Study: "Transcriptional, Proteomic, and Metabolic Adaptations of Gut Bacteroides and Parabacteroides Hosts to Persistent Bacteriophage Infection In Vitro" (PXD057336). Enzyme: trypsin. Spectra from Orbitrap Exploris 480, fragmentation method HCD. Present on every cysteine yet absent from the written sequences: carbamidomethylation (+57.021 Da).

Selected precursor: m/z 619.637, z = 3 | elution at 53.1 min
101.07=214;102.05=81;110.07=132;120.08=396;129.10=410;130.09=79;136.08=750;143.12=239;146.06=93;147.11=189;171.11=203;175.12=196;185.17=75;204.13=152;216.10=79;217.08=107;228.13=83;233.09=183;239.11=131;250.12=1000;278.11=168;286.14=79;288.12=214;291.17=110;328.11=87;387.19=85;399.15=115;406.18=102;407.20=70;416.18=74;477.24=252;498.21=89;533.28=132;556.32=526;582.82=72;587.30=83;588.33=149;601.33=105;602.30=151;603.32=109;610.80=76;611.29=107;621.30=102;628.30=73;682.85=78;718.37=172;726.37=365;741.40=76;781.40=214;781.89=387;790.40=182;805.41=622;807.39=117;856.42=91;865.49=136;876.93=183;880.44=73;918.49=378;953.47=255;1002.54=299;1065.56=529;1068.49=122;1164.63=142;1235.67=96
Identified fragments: 147.11 y1 | 204.13 y2 | 718.37 y6 | 805.41 y7 | 918.49 y8 | 1065.56 y9 | 533.28 y9(2+) | 1164.63 y10 | 582.82 y10(2+) | 1235.67 y11 | 682.85 y12(2+) | 726.37 y13(2+) | 790.40 y14(2+) | 278.11 b2 | 129.10 y1-H2O | 130.09 y1-NH3 | 781.40 y14-H2O(2+) | 781.89 y14-NH3(2+) | 250.12 a2 | 143.12 internal-AV-CO | 171.11 internal-AV | 216.10 internal-QS | 217.08 internal-SE | 288.12 internal-SEA | 416.18 internal-QSEA | 101.07 imm(Q) | 102.05 imm(E) | 120.08 imm(F) | 136.08 imm(Y)
What it could be:
- NYQSEAVFLSEEQKGK | 99%
Modified residues: none
Calculated monoisotopic mass: 1855.8952 Da
Bond coverage: 11 of 15
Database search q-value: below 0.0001
Precursor neutral mass: 1855.889 Da
Stretches of unproven order: N1-Y2, E11-K14